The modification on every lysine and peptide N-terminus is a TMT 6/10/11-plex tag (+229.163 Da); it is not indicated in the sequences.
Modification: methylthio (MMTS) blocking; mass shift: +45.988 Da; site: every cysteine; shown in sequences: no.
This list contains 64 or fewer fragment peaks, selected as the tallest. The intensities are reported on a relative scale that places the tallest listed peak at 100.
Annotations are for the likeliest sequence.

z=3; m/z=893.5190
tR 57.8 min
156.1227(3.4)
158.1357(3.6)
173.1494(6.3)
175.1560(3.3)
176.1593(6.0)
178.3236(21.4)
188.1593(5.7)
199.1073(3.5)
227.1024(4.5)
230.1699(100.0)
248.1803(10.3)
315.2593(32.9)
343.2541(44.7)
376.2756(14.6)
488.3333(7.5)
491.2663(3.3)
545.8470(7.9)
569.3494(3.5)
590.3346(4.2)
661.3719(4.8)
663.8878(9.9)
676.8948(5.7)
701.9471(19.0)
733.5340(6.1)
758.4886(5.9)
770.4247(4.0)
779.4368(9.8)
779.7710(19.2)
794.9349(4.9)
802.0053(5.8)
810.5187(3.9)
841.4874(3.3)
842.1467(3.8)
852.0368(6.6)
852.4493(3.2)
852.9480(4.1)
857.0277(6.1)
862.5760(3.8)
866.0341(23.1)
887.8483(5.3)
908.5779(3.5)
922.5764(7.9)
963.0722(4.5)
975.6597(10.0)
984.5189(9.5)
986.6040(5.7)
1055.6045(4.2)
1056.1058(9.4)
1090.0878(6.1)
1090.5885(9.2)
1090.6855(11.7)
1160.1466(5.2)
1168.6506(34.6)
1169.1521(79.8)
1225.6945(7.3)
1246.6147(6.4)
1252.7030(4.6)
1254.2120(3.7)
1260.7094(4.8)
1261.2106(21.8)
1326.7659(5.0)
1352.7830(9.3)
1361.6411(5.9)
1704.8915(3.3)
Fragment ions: 230.17: tag ion; 315.26: a(1); 343.25: b(1); 376.28: y(1); 488.33: y(4)^2+; 545.85: y(5)^2+; 569.35: b(3); 663.89: b(8)^2+; 676.89: y(7)^2+; 733.53: y(2); 770.42: int. PEGEK; 779.44: y(14)^3+; 779.77: y(14)^3+ M+1; 794.93: b(10)^2+; 852.45: b(11)^2+; 852.95: b(11)^2+ M+1; 862.58: y(3); 887.85: precursor-17^3+; 975.66: y(4); 1055.60: y(12)^2+; 1056.11: y(12)^2+ M+1; 1090.69: y(5); 1160.15: y(14)-17^2+; 1168.65: y(14)^2+; 1169.15: y(14)^2+ M+1; 1326.77: b(8); 1352.78: y(7)
Suggested sequence: IPEGEKVDFDDIQ(deam)KK (secure)
Mods: deamidation on Q13 | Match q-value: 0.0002 | Protein match: Troponin T, fast skeletal muscle (Tnnt3, Q9QZ47) | Species: Mus musculus | Precursor neutral mass: 2677.535 Da

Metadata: The origin of the sample is Mus musculus. Sample details: strain: C57BL/6J; material: quadriceps muscle; extract: TiO2 phosphopeptide enrichment (acetyl-lysine flow-through); sex: female; mixed groups: young, aged, aged + Corylin, pooled reference. For digestion, trypsin was used. What were the spectra measured on? Orbitrap Fusion Lumos.